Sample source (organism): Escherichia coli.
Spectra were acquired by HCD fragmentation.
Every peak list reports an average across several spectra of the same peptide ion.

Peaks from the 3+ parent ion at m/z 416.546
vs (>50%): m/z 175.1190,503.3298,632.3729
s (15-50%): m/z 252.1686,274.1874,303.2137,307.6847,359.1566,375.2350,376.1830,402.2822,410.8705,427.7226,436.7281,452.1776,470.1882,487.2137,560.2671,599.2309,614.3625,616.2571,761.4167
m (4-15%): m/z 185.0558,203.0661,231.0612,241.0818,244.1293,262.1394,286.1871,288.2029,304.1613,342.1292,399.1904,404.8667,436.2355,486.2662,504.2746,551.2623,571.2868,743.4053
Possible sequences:
#1 KDDQEETVRK 0.99
PTMs: none
Explained intensity: 69%
Protein match: Adenylate kinase (adk, P69441)
Order not fixed by the main ion series: none
Fragment matches: 203.0661 (int DD-CO) | 231.0612 (int DD) | 244.1293 (b2+) | 252.1686 (y4++) | 286.1871 (y2-NH3+) | 303.2137 (y2+) | 307.6847 (y5-H2O++) | 342.1292 (b3-NH3+) | 359.1566 (b3+) | 402.2822 (y3+) | 410.8705 (precursor-NH3+++) | 436.2355 (y7-H2O++) | 436.7281 (y7-NH3++) | 470.1882 (b4-NH3+) | 486.2662 (int ETVR) | 487.2137 (b4+) | 503.3298 (y4+) | 551.2623 (b9++) | 560.2671 (y9++) | 599.2309 (b5-NH3+) | 614.3625 (y5-H2O+) | 616.2571 (b5+) | 632.3729 (y5+) | 743.4053 (y6-H2O+) | 761.4167 (y6+)